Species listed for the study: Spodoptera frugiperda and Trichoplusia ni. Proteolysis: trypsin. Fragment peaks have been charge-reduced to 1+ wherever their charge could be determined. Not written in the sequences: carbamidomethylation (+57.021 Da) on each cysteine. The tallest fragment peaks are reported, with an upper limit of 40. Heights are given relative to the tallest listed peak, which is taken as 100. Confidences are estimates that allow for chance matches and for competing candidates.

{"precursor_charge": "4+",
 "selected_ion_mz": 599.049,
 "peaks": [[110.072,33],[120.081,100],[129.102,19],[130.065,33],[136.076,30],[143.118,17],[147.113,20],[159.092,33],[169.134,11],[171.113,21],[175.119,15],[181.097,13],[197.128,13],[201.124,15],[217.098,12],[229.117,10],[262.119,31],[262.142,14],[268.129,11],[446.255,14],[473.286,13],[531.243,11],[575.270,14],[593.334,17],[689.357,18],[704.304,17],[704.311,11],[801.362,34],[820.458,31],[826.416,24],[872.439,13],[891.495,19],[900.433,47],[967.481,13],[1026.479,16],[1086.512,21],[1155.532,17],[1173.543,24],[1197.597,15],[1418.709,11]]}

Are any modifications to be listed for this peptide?
Negative.

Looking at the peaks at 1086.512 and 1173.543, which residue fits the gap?
The difference is 87.031, which corresponds to serine (S), residue mass 87.032.

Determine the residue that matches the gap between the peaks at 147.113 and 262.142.
Gap 115.029: aspartate (D), residue mass 115.027.

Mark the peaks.
147.113,y1 +K
262.142,y2 +D
593.334,y5 +FAI
820.458,y8 +GGL
891.495,y9 +A
575.270,b5
704.311,b6 +E
801.362,b7 +P
900.433,b8 +V
1086.512,b9 +W
1173.543,b10 +S
129.102,y1-H2O
1155.532,b10-H2O
872.439,a8
143.118,int. GL-CO
169.134,int. PV-CO
171.113,int. GL
197.128,int. PV
201.124,int. ID-CO
229.117,int. ID
110.072,imm H
120.081,imm F
159.092,imm W

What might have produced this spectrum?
{"HQHTAEPVWSPTMAGGLFAIDK": "99%"}

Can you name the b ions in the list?
b5, b6, b7, b8, b9 and b10.

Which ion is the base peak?
m/z 120.081 is due to imm F, that is, the immonium ion of phenylalanine.